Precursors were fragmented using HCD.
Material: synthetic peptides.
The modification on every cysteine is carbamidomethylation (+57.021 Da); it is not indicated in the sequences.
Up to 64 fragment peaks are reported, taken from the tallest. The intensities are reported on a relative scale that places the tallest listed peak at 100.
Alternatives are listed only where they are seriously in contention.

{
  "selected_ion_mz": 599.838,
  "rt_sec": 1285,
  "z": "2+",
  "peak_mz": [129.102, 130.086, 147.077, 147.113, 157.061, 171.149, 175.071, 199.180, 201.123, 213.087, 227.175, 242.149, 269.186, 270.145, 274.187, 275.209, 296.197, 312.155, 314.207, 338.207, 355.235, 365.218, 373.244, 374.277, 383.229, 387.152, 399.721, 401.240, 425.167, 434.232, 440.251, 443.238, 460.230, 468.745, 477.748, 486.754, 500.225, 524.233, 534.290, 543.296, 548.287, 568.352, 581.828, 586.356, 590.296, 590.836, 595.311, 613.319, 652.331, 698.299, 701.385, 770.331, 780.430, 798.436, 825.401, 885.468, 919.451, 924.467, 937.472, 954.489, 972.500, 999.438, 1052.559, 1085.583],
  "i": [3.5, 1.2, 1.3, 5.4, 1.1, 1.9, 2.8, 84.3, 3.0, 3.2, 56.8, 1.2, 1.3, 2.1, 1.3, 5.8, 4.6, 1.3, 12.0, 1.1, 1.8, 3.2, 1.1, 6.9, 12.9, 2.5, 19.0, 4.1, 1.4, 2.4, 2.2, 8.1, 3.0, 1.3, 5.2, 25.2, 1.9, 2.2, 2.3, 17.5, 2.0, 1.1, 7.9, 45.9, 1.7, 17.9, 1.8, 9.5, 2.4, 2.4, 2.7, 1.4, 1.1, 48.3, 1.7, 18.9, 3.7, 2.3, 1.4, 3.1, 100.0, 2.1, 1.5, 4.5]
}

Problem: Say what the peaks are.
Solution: 147.113 -> y(1) +K, 275.209 -> y(2) +K, 374.277 -> y(3) +V, 586.356 -> y(5) +PD, 701.385 -> y(6) +D, 798.436 -> y(7) +P, 399.721 -> y(7)++, 885.468 -> y(8) +S, 443.238 -> y(8)++, 972.500 -> y(9) +S, 486.754 -> y(9)++, 1085.583 -> y(10) +L, 543.296 -> y(10)++, 227.175 -> b(2) +LL, 314.207 -> b(3) +S, 401.240 -> b(4) +S, 613.319 -> b(6) +PD, 825.401 -> b(8) +PD, 924.467 -> b(9) +V, 1052.559 -> b(10) +K, 129.102 -> y(1)-H2O, 130.086 -> y(1)-NH3, 780.430 -> y(7)-H2O, 434.232 -> y(8)-H2O++, 954.489 -> y(9)-H2O, 477.748 -> y(9)-H2O++, 534.290 -> y(10)-H2O++, 296.197 -> b(3)-H2O, 383.229 -> b(4)-H2O, 595.311 -> b(6)-H2O, 199.180 -> a(2), 373.244 -> a(4), 590.836 -> prec-H2O++, 147.077 -> internal SS-CO, 157.061 -> internal SS-H2O, 175.071 -> internal SS, 201.123 -> internal LS, 213.087 -> internal PD, 312.155 -> internal PDV, 387.152 -> internal SSPD, 425.167 -> internal PDPD, 440.251 -> internal PDVK, 524.233 -> internal PDPDV, 652.331 -> internal PDPDVK

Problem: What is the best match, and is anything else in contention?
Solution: LLSSPDPDVKK
Confidence: very strong, 99%
Lower-ranked matches: -

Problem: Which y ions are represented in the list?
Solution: y1, y2, y3, y5, y6, y7, y8, y9 and y10.

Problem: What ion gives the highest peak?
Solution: The signal at m/z 972.500 is annotated y(9): the last 9 residues (SSPDPDVKK), charge 1+.

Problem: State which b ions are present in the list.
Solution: b2, b3, b4, b6, b8, b9 and b10.

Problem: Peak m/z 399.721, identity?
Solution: The signal at m/z 399.721 is annotated y(7)++: the last 7 residues (PDPDVKK), charge 2+.